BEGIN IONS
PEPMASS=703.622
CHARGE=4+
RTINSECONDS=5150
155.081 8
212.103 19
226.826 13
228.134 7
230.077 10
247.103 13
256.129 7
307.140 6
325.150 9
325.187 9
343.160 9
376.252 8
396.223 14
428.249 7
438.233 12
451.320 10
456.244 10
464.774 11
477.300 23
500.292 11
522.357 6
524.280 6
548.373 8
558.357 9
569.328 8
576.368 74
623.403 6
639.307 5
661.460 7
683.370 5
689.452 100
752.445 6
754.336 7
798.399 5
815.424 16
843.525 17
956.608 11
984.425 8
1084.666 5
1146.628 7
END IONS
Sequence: [+304.2071]-ATVLPGLQQDDETPNLPGTSLLNN [0.90]
Mods: a TMTpro tag on the N-terminus
Molecular formula: C115[13C]7H200N30[15N]2O43
Calculated monoisotopic mass: 2810.4623 Da
Intensity explained: 78%
Bonds covered: 9 of 23
Protein match: Putative regulator for granula-associated protein (Bd0223, Q6MR75)
Protein positions: 158-181
Organism: Bdellovibrio bacteriovorus
Stretches of unproven order: P5-G6, Q9-L16, P17-L22
Fragment annotation:
155.081: internal PG
212.103: internal PN
228.134: internal NL
230.077: y2-NH3
247.103: y2
256.129: internal PGT
325.187: internal PNL
343.160: y3-NH3
376.252: b1
396.223: internal PGLQ
428.249: internal SLLN
456.244: y4-NH3
477.300: b2
524.280: internal PGLQQ
548.373: a3
558.357: b3-H2O
569.328: internal PGTSLL
576.368: b3
639.307: internal PGLQQD
661.460: a4
689.452: b4
798.399: y8-NH3
815.424: y8
843.525: b6
956.608: b7
1084.666: b8

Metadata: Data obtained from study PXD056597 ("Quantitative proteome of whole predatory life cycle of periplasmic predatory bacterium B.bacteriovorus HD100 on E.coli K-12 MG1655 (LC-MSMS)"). The origin of the sample is Bdellovibrio bacteriovorus HD100. Sample details: strain: HD100 and K-12 MG1655; material: cell pellet; genotype: wild type; medium: Ca/HEPES buffer. Protease for the digest: trypsin. Instrument: Orbitrap Fusion Lumos.